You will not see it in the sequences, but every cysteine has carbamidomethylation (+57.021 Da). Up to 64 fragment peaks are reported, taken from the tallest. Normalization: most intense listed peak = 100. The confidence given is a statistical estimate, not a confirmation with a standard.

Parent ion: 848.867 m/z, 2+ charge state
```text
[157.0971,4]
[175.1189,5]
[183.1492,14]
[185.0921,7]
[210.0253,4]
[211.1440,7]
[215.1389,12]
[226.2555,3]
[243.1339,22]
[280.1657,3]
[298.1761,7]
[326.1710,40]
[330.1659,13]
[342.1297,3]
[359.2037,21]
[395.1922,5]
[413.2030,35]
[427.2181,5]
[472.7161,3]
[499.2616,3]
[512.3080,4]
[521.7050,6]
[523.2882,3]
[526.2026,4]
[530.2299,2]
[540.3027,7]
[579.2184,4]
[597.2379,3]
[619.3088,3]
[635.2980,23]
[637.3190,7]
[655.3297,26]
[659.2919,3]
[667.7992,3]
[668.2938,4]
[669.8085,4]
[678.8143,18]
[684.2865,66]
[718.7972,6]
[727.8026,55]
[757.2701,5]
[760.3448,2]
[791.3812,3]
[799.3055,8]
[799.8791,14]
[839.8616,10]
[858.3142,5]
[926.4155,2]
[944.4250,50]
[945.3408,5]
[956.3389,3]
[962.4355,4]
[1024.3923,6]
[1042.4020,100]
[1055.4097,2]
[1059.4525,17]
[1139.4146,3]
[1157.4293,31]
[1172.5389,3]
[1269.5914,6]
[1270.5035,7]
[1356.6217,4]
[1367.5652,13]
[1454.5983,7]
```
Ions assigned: 157.0971 (SP-CO internal), 175.1189 (y1), 183.1492 (PI-CO internal), 185.0921 (SP internal), 211.1440 (PI internal), 215.1389 (a2), 243.1339 (b2), 280.1657 (SPI-H2O internal), 298.1761 (SPI internal), 326.1710 (PID internal), 330.1659 (b3), 359.2037 (y3), 413.2030 (SPID internal), 427.2181 (b4), 472.7161 (y9-H3PO4²⁺), 499.2616 (y5-H3PO4), 512.3080 (a5), 521.7050 (y9²⁺), 526.2026 (y4), 530.2299 (y10-H3PO4²⁺), 540.3027 (b5), 579.2184 (y10²⁺), 597.2379 (y5), 635.2980 (y12-H3PO4²⁺), 637.3190 (b6-H2O), 655.3297 (b6), 659.2919 (y6-H3PO4), 678.8143 (y13-H3PO4²⁺), 684.2865 (y12²⁺), 718.7972 (y13-H2O²⁺), 727.8026 (y13²⁺), 757.2701 (y6), 760.3448 (y7-H3PO4), 799.8791 (prec-H3PO4²⁺), 839.8616 (prec-H2O²⁺), 858.3142 (y7), 944.4250 (y9-H3PO4), 945.3408 (y8), 1024.3923 (y9-H2O), 1042.4020 (y9), 1059.4525 (y10-H3PO4), 1139.4146 (y10-H2O), 1157.4293 (y10), 1172.5389 (y11-H3PO4), 1269.5914 (y12-H3PO4), 1270.5035 (y11), 1356.6217 (y13-H3PO4), 1367.5652 (y12), 1454.5983 (y13)
Hits:
- LESPIDPSTCAS[Phospho]PSR - 98%
Monoisotopic mass: 1695.7175 Da; Bond coverage: 12 of 14; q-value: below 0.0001; Measured neutral mass: 1695.719 Da

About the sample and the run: The analysed material came from Arabidopsis thaliana. Experimental condition: strain: Col-0; genotype: wild type; material: root; treatment: abscisic acid (ABA); dose: 50 µM; time: 0 min; extract: phosphopeptide enrichment (HAMMOC). Enzyme: trypsin. Fragment spectra were generated by HCD and measured on Q Exactive.